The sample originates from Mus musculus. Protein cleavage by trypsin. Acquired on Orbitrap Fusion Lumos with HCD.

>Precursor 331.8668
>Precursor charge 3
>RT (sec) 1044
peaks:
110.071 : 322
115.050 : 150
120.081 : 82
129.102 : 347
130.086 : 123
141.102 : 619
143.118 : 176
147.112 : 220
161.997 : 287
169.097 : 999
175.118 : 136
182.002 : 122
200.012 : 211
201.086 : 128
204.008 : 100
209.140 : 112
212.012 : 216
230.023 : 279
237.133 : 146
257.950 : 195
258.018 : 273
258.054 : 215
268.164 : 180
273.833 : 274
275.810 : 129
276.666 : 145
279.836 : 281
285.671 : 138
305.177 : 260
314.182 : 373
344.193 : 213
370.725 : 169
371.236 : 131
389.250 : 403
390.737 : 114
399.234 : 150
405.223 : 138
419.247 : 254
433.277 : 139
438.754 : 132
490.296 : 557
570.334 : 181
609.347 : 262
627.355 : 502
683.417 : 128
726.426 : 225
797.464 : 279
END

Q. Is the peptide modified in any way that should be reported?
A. Yes, the peptide bears a diglycine remnant of ubiquitin on K7.

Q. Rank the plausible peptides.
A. VPAVHTK[GG]K (99%)

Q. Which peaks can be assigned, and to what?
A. 490.296 y3, 627.355 y4, 389.250 y2, 314.182 y4++, 129.102 y1-H2O, 110.071 imm H, 797.464 y6, 609.347 y4-H2O, 305.177 y4-H2O++, 726.426 y5, 147.112 y1, 268.164 b3, 399.234 y6++, 405.223 internal-PAVH, 438.754 y7-H2O++, 130.086 y1-NH3

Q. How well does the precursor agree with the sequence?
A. The error is +1.9 ppm, given a calculated m/z of 331.8662.